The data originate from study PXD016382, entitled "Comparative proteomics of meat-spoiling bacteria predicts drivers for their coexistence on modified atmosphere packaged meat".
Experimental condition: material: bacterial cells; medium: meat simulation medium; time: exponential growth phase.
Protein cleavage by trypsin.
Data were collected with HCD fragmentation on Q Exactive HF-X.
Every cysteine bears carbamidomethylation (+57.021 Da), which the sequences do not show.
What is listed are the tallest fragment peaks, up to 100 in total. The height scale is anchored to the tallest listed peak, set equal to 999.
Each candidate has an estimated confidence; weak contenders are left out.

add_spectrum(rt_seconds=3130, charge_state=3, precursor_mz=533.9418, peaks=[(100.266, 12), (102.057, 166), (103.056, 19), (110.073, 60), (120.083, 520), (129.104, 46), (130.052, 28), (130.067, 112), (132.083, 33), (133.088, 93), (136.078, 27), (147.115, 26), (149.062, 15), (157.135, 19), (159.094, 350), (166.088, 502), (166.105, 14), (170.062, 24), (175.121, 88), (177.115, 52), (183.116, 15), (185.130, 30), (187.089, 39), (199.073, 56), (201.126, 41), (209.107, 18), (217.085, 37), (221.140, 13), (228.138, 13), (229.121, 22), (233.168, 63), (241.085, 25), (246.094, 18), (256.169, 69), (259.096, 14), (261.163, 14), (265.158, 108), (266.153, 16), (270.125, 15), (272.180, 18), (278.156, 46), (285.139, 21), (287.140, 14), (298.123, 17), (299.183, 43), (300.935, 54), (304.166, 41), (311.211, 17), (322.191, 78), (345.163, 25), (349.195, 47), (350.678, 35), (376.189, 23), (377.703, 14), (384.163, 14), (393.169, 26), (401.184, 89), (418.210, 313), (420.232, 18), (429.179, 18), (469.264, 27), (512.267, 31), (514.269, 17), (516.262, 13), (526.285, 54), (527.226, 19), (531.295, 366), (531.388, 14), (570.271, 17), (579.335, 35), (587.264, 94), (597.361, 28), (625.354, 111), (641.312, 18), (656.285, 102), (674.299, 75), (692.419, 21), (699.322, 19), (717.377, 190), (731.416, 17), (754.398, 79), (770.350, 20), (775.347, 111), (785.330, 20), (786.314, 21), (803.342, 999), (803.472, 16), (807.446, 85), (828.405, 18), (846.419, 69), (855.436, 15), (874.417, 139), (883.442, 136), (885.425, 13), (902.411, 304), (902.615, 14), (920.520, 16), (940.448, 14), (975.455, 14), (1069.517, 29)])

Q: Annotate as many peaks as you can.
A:
- 175.121: y1 +R
- 304.166: y2 +E
- 418.210: y3 +N
- 531.295: y4 +L
- 266.153: y4++
- 717.377: y5 +W
- 846.419: y6 +E
- 185.130: b2 +IA
- 322.191: b3 +H
- 469.264: b4 +F
- 526.285: b5 +G
- 625.354: b6 +V
- 754.398: b7 +E
- 377.703: b7++
- 883.442: b8 +E
- 1069.517: b9 +W
- 287.140: y2-NH3
- 401.184: y3-NH3
- 514.269: y4-NH3
- 350.678: y5-NH3++
- 828.405: y6-H2O
- 157.135: a2
- 597.361: a6
- 102.057: immonium E
- 110.073: immonium H
- 120.083: immonium F
- 159.094: immonium W

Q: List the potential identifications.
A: IAHFGVEEWLNER
Chance of being right: 99%
Probable second peptide in the scan: RDEWSEVF, 2+, precursor 534.25. Ions: y1 166.088, y2 265.158, b4 587.264, b5 674.299, b6 803.342, b7 902.411